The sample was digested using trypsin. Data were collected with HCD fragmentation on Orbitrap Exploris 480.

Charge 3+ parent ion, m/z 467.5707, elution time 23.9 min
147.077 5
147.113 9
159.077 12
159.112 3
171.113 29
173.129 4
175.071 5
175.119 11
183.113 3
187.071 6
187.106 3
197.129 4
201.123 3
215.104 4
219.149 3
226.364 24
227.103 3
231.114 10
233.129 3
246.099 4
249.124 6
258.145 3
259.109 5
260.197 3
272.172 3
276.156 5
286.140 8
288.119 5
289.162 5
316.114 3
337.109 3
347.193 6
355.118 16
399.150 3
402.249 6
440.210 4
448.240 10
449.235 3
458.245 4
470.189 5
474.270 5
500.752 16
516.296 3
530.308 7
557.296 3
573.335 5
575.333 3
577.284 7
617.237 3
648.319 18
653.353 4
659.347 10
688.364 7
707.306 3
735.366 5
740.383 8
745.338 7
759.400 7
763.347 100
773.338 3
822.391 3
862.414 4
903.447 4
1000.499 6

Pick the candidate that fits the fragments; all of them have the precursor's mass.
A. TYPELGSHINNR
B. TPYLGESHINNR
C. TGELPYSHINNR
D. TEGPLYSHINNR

Choice C (TGELPYSHINNR). b and y ion matches: 5 for A, 5 for B, 11 for C and 8 for D.

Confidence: 0.99
Peak annotations:
175.12,y1
289.16,y2
516.30,y4
653.35,y5
740.38,y6
903.45,y7
1000.50,y8
500.75,y8++
557.30,y9++
159.08,b2
288.12,b3